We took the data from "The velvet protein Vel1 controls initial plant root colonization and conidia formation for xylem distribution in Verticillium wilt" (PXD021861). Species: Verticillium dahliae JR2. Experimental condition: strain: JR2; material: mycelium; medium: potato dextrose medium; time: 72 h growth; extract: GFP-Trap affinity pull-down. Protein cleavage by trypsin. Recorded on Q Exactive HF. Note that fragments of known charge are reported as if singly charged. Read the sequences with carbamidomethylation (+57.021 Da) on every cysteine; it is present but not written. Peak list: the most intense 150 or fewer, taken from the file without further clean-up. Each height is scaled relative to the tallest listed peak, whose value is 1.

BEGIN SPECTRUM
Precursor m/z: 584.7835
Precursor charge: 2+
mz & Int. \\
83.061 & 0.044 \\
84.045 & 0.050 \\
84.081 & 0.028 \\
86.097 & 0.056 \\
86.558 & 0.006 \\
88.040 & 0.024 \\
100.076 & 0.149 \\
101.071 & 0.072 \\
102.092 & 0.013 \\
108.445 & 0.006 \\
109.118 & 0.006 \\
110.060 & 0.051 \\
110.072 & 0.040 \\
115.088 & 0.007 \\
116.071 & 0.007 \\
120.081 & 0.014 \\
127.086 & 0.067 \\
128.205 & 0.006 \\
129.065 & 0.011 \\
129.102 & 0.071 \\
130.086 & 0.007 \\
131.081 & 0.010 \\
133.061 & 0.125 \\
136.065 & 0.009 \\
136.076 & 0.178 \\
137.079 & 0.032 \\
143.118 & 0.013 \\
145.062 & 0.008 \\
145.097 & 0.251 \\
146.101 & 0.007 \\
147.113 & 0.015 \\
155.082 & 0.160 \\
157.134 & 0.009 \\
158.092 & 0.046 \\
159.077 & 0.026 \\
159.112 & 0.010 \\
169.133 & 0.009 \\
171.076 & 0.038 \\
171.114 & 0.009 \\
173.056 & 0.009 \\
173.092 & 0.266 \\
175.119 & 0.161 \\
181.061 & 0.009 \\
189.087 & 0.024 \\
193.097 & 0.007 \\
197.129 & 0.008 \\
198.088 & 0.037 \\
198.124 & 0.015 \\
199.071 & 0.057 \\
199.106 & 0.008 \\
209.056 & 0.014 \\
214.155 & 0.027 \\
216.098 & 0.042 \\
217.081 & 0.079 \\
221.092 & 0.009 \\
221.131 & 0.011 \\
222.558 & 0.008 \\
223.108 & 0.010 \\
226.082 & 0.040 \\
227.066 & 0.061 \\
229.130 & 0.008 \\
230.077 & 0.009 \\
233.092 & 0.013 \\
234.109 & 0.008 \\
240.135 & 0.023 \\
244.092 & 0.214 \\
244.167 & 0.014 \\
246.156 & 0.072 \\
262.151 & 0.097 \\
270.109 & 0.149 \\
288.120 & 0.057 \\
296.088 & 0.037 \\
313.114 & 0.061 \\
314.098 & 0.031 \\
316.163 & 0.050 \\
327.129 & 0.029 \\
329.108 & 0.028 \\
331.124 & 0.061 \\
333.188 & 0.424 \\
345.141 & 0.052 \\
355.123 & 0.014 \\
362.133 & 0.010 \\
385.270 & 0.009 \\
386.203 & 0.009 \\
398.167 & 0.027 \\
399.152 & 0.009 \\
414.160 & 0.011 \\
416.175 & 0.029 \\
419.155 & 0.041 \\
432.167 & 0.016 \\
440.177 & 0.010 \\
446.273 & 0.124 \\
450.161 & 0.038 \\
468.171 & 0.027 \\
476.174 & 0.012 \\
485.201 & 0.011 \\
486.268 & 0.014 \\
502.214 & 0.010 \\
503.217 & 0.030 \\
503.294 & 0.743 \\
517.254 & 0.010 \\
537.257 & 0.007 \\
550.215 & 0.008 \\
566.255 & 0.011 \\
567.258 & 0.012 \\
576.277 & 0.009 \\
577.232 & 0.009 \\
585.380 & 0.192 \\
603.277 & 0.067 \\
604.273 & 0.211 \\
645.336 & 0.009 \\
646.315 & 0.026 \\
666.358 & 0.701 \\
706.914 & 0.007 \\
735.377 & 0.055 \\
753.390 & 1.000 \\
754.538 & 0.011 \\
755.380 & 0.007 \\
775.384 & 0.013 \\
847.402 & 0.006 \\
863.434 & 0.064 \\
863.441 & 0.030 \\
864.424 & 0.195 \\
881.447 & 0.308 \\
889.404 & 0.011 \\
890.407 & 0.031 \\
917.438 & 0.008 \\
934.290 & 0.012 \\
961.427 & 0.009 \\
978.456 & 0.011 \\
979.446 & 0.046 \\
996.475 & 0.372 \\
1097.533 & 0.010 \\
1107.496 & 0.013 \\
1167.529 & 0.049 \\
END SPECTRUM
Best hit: ATDQSYGISAR
Estimated probability: 99%
Molecular formula: C48H77N15O19; Matched intensity: 74%; Bonds covered: 10 of 10; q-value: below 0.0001; Protein match: RRM domain-containing protein (BJF96_g6630, A0A2J8E3J2); Protein positions: 159-169; Measured neutral mass: 1167.552 Da
Peak labels:
mz,ion
84.05,imm(Q-17)
86.10,imm(L/I)
88.04,imm(D)
101.07,imm(Q)
131.08,int(SA-28)
136.08,imm(Y)
137.08,imm(Y) isotope
143.12,int(GI-28)
145.10,a2
146.10,a2 isotope
155.08,b2-18
158.09,y1-17
159.08,int(SA)
171.11,int(GI)
173.09,b2
175.12,y1
189.09,int(TD-28)
193.10,int(YG-28)
198.09,int(QS-18)
199.07,int(TD-18)
216.10,int(QS)
217.08,int(TD)
221.09,int(YG)
229.13,y2-17
244.09,int(DQ)
246.16,y2
270.11,b3-18
288.12,b3
313.11,int(DQS-18)
316.16,y3-17
327.13,int(TDQ-18)
331.12,int(DQS)
333.19,y3
345.14,int(TDQ)
398.17,b4-18
399.15,b4-17
416.18,b4
446.27,y4
485.20,b5-18
486.27,y5-17
503.29,y5
666.36,y6
735.38,y7-18
753.39,y7
863.43,y8-18
864.42,y8-17
881.45,y8
978.46,y9-18
979.45,y9-17
996.48,y9
1097.53,y10